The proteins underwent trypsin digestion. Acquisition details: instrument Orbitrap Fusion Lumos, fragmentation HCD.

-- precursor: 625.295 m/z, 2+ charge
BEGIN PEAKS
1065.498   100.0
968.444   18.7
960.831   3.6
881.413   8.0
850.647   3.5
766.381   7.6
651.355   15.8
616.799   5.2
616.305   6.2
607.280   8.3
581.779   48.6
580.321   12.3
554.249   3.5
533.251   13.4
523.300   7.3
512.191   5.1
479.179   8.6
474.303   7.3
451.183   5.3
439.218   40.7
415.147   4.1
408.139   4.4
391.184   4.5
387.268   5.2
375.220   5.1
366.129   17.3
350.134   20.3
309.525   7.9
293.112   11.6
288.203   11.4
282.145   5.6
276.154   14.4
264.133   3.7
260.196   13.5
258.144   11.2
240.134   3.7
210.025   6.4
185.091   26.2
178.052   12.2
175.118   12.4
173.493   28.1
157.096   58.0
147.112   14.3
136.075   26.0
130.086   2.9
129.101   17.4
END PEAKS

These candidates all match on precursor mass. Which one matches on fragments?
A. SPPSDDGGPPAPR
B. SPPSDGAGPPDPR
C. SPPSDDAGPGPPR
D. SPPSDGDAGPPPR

Candidate C. The number of matched b and y ions is 10 for A, 9 for B, 12 for C and 10 for D.

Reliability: 99%
What each peak is:
mz,ion
157.096,a2
175.118,y1
185.091,b2
264.133,b3-H2O
282.145,b3
415.147,int(PSDD)
523.300,y5
533.251,y11²⁺
580.321,y6
581.779,y12²⁺
651.355,y7
766.381,y8
881.413,y9
968.444,y10
1065.498,y11